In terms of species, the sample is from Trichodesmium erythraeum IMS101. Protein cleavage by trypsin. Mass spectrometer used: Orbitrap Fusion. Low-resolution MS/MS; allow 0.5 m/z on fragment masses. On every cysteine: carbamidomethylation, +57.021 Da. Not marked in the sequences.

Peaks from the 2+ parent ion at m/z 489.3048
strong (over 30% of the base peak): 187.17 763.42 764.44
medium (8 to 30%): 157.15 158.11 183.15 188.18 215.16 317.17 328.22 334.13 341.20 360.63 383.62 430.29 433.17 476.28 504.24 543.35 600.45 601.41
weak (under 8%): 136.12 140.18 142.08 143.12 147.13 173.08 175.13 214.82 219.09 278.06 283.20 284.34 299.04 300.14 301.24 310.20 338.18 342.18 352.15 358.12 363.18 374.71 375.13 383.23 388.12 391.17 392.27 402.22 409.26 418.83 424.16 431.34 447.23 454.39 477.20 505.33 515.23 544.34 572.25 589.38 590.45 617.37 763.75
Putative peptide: TIYGILGIK (0.99)
Modifications: none | Molecular formula: C47H80N10O12 | Calculated mass: 976.5957 Da | Precursor mass error: -0.7 ppm | Explained intensity: 40% | Cleavages seen: 6 of 8 | Source protein: Small ribosomal subunit protein uS3 (rpsC, Q110B3) | Species: Trichodesmium erythraeum | Order not shown by the fragments: T1-I2, G7-I8
Peak annotations: Y immonium = 136.12, y1 = 147.13, a2 = 187.17, b2 = 215.16, y3 = 317.17, y4 = 430.29, y4 iso1 = 431.34, y5 = 543.35, y6 = 600.45, y7 = 763.42